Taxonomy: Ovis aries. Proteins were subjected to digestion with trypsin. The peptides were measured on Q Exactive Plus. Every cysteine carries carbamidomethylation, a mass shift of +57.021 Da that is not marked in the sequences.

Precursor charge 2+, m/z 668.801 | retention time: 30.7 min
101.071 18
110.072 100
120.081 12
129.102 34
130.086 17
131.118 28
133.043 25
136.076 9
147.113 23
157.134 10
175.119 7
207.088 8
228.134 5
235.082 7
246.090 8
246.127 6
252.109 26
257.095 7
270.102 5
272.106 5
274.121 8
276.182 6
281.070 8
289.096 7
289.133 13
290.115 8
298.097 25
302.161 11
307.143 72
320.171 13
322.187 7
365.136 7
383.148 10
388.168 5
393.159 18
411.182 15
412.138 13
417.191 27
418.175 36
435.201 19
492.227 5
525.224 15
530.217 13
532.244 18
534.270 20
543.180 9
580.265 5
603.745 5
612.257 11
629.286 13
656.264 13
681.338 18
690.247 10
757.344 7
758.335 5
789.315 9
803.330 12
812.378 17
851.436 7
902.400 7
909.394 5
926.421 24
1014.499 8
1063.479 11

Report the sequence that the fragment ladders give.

The neutral mass is 1335.587 Da for the 2+ precursor at m/z 668.801.

Take water plus a proton (19.018) as the start and read the y series from the C-terminus:
y1 147.113: +128.095 = K
y2 307.143: +160.030 = C(+57.02)
y3 435.201: +128.058 = Q
y4 534.270: +99.069 = V
y5 681.338: +147.068 = F
y6 812.378: +131.040 = M
y7 926.421: +114.043 = N
y8 1063.479: +137.058 = H
From the last y ion to the whole peptide (MH+): 273.12 = a gap, perhaps C(+57.02) + L/I, or S + W

b ladder, read from the N-terminal end, beginning with a proton (1.007):
b2 274.121: +273.114 = a gap, perhaps C(+57.02) + L/I, or S + W
b3 411.182: +137.061 = H
b4 525.224: +114.042 = N
b5 656.264: +131.040 = M
b6 803.330: +147.066 = F
b7 902.400: +99.070 = V
Delta (MH+ - H2O - last b): 416.18 = residues not identified by this step

Partial sequence: {273.114}HNMFVQCK.

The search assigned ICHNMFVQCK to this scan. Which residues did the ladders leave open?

IC(cam) accounts for the 273.114 gap (calc. 273.115).
The whole peptide comes to 1335.589 Da, against 1335.587 measured.

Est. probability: 99%
Matched peaks: 101.07: Imm-Q | 110.07: Imm-H | 120.08: Imm-F | 129.10: y1-H2O | 130.09: y1-NH3 | 133.04: Imm-C(cam) | 147.11: y1 | 228.13: int VQ | 246.09: int NM | 246.13: a2 | 252.11: int HN | 270.10: int CH-CO | 274.12: b2 | 289.10: int QC | 289.13: y2-H2O | 290.12: y2-NH3 | 298.10: int CH | 307.14: y2 | 383.15: int HNM | 393.16: int NMF | 411.18: b3 | 412.14: int CHN | 417.19: y3-H2O | 418.18: y3-NH3 | 435.20: y3 | 492.23: int NMFV | 525.22: b4 | 530.22: int HNMF | 532.24: y8(2+) | 534.27: y4 | 543.18: int CHNM | 603.75: y9-NH3(2+) | 612.26: y9(2+) | 656.26: b5 | 681.34: y5 | 803.33: b6 | 812.38: y6 | 902.40: b7 | 909.39: y7-NH3 | 926.42: y7 | 1063.48: y8